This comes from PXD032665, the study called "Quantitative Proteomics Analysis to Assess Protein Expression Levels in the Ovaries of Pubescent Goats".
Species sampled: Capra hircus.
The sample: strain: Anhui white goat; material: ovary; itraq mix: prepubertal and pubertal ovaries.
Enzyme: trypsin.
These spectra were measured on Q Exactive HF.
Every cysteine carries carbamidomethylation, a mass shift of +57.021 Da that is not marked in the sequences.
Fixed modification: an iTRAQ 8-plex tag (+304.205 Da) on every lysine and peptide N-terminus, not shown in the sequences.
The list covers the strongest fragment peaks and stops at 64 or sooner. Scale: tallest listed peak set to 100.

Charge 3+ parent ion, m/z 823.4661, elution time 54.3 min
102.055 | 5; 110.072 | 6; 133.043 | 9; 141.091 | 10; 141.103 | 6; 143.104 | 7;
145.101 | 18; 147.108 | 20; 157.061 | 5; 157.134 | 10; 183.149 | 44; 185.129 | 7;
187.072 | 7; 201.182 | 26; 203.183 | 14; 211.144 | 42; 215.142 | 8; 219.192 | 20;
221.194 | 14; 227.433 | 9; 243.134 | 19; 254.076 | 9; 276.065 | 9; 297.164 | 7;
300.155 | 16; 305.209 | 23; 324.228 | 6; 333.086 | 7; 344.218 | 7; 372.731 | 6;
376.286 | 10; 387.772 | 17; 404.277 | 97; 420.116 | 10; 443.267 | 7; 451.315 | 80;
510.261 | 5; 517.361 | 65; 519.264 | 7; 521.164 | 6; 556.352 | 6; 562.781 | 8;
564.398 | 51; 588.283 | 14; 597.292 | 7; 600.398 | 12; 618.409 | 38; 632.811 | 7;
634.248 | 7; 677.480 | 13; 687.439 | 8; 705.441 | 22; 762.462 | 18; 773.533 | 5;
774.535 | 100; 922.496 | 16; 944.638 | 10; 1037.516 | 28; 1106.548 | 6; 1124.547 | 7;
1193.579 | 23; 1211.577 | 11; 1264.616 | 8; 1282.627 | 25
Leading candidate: VLTSGCDSSALEGLPLIK
P(correct): 0.99
Mods: only the fixed ones
Molecular formula: C94[13C]14H186N26[15N]2O34S
Theoretical neutral mass: 2467.3817 Da
Error: -2.1 ppm
Matched intensity: 76%
Backbone bonds with an ion: 15 of 17
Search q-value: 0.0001
Observed mass: 2467.376 Da
Fragment assignments:
mz,ion
102.06,immonium E
133.04,immonium C(cam)
157.13,internal-AL-CO
183.15,internal-LP-CO
185.13,internal-AL
187.07,internal-EG
211.14,internal-LP
243.13,internal-LE
276.07,internal-CD
300.16,internal-LEG
305.21,cleaved tag
324.23,internal-LPL
333.09,internal-GCD
376.29,a1
387.77,y4 2+
404.28,b1
420.12,internal-SGCD
451.32,y1
517.36,b2
564.40,y2
600.40,b3-H2O
618.41,b3
677.48,y3
705.44,b4
762.46,b5
774.54,y4
922.50,b6
944.64,y6
1037.52,b7
1106.55,b8-H2O
1124.55,b8
1193.58,b9-H2O
1211.58,b9
1264.62,b10-H2O
1282.63,b10